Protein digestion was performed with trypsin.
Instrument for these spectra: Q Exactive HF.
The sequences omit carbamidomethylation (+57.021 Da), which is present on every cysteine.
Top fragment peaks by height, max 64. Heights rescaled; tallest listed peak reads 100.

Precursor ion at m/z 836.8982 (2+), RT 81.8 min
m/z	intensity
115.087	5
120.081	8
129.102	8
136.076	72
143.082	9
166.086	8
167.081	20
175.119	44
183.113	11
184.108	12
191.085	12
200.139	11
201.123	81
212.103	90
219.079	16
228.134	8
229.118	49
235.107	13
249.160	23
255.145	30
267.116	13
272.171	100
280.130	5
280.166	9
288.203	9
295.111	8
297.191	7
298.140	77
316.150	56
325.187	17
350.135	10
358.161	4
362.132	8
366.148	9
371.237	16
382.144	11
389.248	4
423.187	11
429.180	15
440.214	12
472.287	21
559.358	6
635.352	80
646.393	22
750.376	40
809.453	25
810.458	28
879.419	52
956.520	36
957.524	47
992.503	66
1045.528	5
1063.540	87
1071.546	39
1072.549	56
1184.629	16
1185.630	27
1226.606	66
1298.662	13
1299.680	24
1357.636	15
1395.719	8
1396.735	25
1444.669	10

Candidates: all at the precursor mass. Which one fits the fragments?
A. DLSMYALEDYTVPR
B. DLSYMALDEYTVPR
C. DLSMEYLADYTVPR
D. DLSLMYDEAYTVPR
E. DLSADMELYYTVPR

Answer: A
Matches (b and y ions) = 15 for A, 13 for B, 11 for C, 9 for D and 9 for E.

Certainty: 0.99
Ion assignments: 136.076 Imm-Y | 175.119 y1+ | 191.085 int SM-CO | 201.123 a2+ | 219.079 int SM | 229.118 b2+ | 235.107 int YA | 255.145 y2-NH3+ | 267.116 int MY-CO | 272.171 y2+ | 295.111 int MY | 298.140 b3-H2O+ | 316.150 b3+ | 358.161 int LED | 366.148 int MYA | 371.237 y3+ | 382.144 int SMY | 429.180 b4-H2O+ | 440.214 y7++ | 472.287 y4+ | 635.352 y5+ | 750.376 y6+ | 879.419 y7+ | 992.503 y8+ | 1045.528 y9-H2O+ | 1063.540 y9+ | 1226.606 y10+ | 1357.636 y11+ | 1444.669 y12+
Probable second peptide in the scan: LYPNIDFYSGITLR (2+, m/z 836.44): 288.203 y2+ | 389.248 y3+ | 559.358 y5+ | 809.453 y7+ | 956.520 y8+ | 1071.546 y9+ | 1184.629 y10+ | 1395.719 y12+